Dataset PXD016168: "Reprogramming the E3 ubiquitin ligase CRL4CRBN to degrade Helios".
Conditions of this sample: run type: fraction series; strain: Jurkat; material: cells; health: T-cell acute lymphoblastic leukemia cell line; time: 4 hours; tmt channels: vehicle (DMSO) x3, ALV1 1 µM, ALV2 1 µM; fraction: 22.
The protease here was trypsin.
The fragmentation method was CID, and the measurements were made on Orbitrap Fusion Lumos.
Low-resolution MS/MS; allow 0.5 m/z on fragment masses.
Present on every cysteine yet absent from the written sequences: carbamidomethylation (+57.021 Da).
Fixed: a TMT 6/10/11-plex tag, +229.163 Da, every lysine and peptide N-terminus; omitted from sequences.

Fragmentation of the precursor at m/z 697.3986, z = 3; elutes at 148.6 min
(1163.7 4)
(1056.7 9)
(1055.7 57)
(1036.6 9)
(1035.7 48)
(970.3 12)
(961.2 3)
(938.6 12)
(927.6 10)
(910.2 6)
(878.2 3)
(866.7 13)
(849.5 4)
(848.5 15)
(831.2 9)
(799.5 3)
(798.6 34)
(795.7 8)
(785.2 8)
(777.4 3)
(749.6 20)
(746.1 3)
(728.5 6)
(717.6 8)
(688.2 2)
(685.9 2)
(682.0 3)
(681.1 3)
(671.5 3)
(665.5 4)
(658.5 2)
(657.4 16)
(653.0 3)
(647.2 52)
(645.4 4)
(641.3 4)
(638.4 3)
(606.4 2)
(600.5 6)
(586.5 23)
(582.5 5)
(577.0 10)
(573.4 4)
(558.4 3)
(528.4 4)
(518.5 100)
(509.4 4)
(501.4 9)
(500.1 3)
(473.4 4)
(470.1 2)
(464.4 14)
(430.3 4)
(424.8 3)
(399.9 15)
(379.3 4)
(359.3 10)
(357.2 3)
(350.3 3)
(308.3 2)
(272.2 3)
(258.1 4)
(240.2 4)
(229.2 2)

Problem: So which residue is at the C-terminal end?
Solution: Arginine, i.e. R.

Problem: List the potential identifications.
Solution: DAGLLVEQPPLAGVAASPR
Reliability: 99%

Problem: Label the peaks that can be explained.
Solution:
272.2 y2
359.3 y3
399.9 b6(2+)
430.3 y4
464.4 b7(2+)
470.1 y10(2+)
473.4 b3
501.4 y5
518.5 y11(2+)
577.0 b9(2+)
586.5 b4
600.5 y6
647.2 y13(2+)
657.4 y7
658.5 y7 M+1
671.5 a5
682.0 b11(2+)
717.6 b12(2+)
728.5 y8
746.1 b13(2+)
795.7 b14(2+)
798.6 b6
799.5 b6 M+1
831.2 b15(2+)
866.7 b16(2+)
910.2 b17(2+)
927.6 b7
938.6 y10
1035.7 y11
1036.6 y11 M+1
1055.7 b8
1056.7 b8 M+1
1163.7 y12

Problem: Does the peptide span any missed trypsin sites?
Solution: No.